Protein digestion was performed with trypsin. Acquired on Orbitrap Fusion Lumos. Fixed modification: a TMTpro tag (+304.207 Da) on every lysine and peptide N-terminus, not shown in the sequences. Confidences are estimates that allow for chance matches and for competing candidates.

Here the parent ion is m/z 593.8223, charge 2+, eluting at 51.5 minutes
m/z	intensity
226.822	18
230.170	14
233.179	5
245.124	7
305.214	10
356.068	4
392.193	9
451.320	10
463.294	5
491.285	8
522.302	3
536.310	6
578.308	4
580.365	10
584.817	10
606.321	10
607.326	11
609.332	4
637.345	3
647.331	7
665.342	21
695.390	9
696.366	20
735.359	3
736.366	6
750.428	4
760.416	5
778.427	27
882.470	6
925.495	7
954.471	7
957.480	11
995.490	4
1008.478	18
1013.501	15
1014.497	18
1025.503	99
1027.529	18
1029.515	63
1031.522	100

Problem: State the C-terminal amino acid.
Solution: R, that is, arginine.

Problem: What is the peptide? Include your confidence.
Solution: GESSLFSR (confidence 99%)

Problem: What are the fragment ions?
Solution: b5 (778.427), b4 (665.342), y6 (696.366), intact tag (305.214), precursor-H2O(2+) (584.817), y3-NH3 (392.193), b4-H2O (647.331), y2-NH3 (245.124), b6 (925.495), b5-H2O (760.416), b3 (578.308), a5 (750.428), y5 (609.332), y4 (522.302), a4 (637.345)